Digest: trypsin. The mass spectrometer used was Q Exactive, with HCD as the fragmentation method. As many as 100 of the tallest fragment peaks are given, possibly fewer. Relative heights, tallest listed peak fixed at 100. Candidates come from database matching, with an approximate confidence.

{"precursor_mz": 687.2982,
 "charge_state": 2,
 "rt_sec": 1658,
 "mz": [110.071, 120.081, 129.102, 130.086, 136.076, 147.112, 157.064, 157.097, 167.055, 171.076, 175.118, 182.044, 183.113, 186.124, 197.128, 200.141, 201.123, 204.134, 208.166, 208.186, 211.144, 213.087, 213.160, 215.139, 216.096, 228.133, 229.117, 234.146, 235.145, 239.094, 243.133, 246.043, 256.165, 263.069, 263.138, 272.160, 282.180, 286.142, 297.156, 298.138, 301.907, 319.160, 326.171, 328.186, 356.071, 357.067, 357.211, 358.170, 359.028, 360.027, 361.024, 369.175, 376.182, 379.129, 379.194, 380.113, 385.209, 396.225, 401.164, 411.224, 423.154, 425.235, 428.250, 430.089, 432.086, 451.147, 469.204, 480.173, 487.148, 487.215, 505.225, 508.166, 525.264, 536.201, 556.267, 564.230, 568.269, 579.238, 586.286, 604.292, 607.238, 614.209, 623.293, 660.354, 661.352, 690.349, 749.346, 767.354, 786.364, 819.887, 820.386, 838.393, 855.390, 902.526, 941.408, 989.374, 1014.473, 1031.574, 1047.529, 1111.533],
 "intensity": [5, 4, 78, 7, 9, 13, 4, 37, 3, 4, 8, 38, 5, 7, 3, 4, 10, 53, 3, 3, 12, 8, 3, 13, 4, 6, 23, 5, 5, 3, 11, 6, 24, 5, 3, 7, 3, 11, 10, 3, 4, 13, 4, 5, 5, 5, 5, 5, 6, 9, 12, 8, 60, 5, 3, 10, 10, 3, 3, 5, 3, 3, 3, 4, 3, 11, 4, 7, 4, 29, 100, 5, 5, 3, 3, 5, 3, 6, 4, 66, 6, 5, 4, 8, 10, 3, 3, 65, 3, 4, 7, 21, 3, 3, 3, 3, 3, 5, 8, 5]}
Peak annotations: 505.225 is y5; 129.102 is a2; 604.292 is y6; 767.354 is y7; 376.182 is y4; 204.134 is y2; 157.097 is b2; 487.215 is y5-H2O; 256.165 is b3; 229.117 is internal-VE; 838.393 is y8; 147.112 is y1; 319.160 is y3; 451.147 is internal-VEC[Trioxidation]A; 286.142 is internal-VEG; 385.209 is b4; 201.123 is internal-VE-CO; 380.113 is internal-VEC[Trioxidation]; 136.076 is Y immonium; 130.086 is y1-NH3; 820.386 is y8-H2O; 186.124 is y2-H2O; 607.238 is b6; 328.186 is internal-VVE; 358.170 is y4-H2O; 357.211 is a4; 235.145 is internal-YV-CO; 586.286 is y6-H2O; 263.138 is internal-YV; 536.201 is b5; 401.164 is internal-VEGD; 749.346 is y7-H2O
Proposed sequence: GVVEC[Trioxidation]AYVEGDGK (fairly confident, 90%)
Modifications: trioxidation on C5
Elemental formula: C56H88N14O24S
Explained intensity: 65%
Bonds covered: 11 of 12
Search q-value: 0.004
Observed mass: 1372.582 Da